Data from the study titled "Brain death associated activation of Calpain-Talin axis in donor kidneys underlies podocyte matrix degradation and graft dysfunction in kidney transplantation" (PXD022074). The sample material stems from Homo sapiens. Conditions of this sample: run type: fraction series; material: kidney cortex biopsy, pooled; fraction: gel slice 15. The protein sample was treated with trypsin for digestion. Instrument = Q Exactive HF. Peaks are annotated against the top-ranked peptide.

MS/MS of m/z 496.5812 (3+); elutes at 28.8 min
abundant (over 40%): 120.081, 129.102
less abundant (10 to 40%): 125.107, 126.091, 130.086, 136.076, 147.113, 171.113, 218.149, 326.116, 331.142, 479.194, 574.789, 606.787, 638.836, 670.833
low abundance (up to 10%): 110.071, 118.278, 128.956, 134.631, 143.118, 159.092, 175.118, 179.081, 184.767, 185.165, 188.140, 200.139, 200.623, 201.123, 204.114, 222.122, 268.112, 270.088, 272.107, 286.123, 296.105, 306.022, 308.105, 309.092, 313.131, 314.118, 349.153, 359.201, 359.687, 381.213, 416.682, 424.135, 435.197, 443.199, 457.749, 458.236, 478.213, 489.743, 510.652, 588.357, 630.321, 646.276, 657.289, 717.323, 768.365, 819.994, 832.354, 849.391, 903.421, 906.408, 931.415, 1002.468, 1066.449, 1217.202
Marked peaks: {"147.113": "y1", "218.149": "y2", "381.213": "y3", "657.289": "y5", "443.199": "y7++", "606.787": "y10++", "670.833": "y11++", "359.687": "b6++", "489.743": "b8++", "129.102": "y1-H2O", "130.086": "y1-NH3", "200.139": "y2-H2O", "201.123": "y2-NH3", "574.789": "y10-CH4SO++", "638.836": "y11-CH4SO++", "120.081": "F immonium", "136.076": "Y immonium"}
Proposed sequence: FKGRNDLM(ox)EYAK, confident, 99%
PTMs: oxidation on M8
Elemental formula: C65H102N18O20S
Calculated mass: 1486.7238 Da
Mass error: -1.4 ppm
Share of listed intensity explained: 54%
Backbone bonds with an ion: 9 of 11
Source protein: Argininosuccinate synthase (ASS1, P00966)
Protein positions: 154-165
Organism: Homo sapiens
Order not shown by the fragments: G3-N5